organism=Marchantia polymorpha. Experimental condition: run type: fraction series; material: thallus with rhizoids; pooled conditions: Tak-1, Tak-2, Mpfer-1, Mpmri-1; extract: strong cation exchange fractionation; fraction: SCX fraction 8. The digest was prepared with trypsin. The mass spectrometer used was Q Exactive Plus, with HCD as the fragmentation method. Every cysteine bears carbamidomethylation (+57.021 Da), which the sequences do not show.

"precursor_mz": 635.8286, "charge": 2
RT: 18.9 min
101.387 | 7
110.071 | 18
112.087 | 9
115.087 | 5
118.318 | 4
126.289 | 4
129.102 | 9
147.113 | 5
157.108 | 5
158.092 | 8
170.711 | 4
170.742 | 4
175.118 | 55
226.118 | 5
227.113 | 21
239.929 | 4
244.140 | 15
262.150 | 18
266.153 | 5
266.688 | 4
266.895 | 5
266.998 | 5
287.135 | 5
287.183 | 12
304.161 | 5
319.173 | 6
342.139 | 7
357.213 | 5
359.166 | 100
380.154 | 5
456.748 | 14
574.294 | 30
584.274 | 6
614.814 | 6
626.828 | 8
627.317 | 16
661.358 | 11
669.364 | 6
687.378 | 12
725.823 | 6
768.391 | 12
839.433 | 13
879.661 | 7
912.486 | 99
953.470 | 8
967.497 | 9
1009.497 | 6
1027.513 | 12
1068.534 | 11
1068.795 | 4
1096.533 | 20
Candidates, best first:
  SRDPQIAAQER: very strong
Chemical formula: C51H87N19O19
Share of listed intensity explained: 74%
Backbone bonds with an ion: 8 of 10
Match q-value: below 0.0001
Peak identities: 112.087 [immonium R-NH3], 157.108 [y1-H2O], 158.092 [y1-NH3], 175.118 [y1], 226.118 [internal PQ], 227.113 [b2-NH3], 244.140 [b2], 287.135 [y2-NH3], 304.161 [y2], 342.139 [b3-NH3], 359.166 [b3], 456.748 [y8(2+)], 574.294 [y5], 584.274 [b5], 627.317 [prec-NH3(2+)], 669.364 [y6-H2O], 687.378 [y6], 768.391 [b7], 839.433 [b8], 912.486 [y8], 967.497 [b9], 1009.497 [y9-H2O], 1027.513 [y9], 1068.534 [a10], 1096.533 [b10]